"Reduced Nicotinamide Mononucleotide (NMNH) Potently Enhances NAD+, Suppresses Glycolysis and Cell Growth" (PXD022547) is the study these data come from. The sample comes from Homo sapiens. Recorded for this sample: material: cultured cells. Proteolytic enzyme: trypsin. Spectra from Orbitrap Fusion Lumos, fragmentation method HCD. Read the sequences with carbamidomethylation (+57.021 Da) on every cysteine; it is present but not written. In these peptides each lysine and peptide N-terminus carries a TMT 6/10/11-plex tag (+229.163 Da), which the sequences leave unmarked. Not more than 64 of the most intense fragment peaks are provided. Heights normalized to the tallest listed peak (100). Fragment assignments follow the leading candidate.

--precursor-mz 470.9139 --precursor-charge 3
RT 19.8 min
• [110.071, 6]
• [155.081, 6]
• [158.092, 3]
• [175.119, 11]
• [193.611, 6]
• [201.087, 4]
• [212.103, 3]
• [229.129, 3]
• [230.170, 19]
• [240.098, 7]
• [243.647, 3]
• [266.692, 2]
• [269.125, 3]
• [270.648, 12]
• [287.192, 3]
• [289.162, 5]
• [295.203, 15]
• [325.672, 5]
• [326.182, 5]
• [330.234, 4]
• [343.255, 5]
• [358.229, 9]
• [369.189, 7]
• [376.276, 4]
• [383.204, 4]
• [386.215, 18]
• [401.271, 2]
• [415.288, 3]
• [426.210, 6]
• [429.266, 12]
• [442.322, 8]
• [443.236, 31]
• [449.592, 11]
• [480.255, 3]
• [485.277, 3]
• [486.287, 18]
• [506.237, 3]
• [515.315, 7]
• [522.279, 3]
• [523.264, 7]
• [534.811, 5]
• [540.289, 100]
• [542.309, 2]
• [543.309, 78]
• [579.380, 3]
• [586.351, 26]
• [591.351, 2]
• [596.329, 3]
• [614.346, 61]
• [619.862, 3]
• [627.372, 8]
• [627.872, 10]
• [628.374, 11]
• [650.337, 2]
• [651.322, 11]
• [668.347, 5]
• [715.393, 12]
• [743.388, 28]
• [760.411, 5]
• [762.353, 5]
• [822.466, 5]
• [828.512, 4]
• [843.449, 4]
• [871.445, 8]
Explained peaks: y1 at 175.119, y3 at 289.162, y4 at 386.215, y4^2 at 193.611, y5 at 443.236, y6 at 540.289, y6^2 at 270.648, y7 at 668.347, b1 at 287.192, b2 at 358.229, b3 at 429.266, b4 at 486.287, b5 at 543.309, b6 at 614.346, b7 at 743.388, b8 at 871.445, y1-NH3 at 158.092, y4-NH3 at 369.189, y5-NH3 at 426.210, y6-NH3 at 523.264, y7-NH3 at 651.322, a2 at 330.234, a3 at 401.271, a5 at 515.315, a6 at 586.351, a7 at 715.393, a8 at 843.449, internal PG at 155.081, internal AE at 201.087, internal GPG at 212.103, internal GPGG at 269.125, whole tag at 230.170
Proposed sequence: GAAGGAEQPGPGGR - 99%
Modified residues: only the fixed ones
Monoisotopic mass: 1409.7214 Da
Precursor error: -1.1 ppm
Intensity explained: 76%
Backbone bonds with an ion: 12 of 13
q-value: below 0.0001
Neutral mass: 1409.720 Da